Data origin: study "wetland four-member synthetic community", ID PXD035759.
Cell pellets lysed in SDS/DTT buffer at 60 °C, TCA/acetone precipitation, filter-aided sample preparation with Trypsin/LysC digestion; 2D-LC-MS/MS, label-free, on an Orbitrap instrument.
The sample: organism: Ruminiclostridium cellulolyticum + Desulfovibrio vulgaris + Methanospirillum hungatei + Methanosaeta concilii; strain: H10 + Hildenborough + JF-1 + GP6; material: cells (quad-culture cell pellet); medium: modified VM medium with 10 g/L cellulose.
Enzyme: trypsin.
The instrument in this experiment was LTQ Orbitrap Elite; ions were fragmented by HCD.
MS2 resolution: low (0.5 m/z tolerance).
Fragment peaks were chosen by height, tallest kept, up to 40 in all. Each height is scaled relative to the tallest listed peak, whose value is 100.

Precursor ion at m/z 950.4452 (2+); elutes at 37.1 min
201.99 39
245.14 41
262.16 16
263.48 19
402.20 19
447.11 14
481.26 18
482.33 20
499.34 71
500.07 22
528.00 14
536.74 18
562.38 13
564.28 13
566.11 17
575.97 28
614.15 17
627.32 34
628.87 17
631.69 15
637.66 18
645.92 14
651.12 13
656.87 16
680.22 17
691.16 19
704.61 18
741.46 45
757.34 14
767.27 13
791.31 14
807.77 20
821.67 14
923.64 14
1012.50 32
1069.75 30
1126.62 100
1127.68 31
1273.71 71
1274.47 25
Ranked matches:
1) SNFDYFGGGTINQPTGPK	firm, 99%
Mods: none
Elemental formula: C85H122N22O28
Theoretical neutral mass: 1898.8799 Da
Mass error: -2.1 ppm
Matched intensity: 55%
Protein: Alkaline phosphatase (Ccel_0930, B8I8R3)
Position in protein: 214-231
Protein's organism: Ruminiclostridium cellulolyticum
Order taken from the database: S1-N2, F3-Y5, G9-I11, N12-Q13, T15-K18
Matched peaks:
1126.62 y12
499.34 y5
1273.71 y13
741.46 y7
201.99 b2
627.32 b5 or y6
1012.50 y10
1127.68 y12 M+1
1069.75 y11
482.33 y5-NH3
402.20 y4
637.66 y13++
481.26 y5-H2O
447.11 b4-NH3
757.34 b6-NH3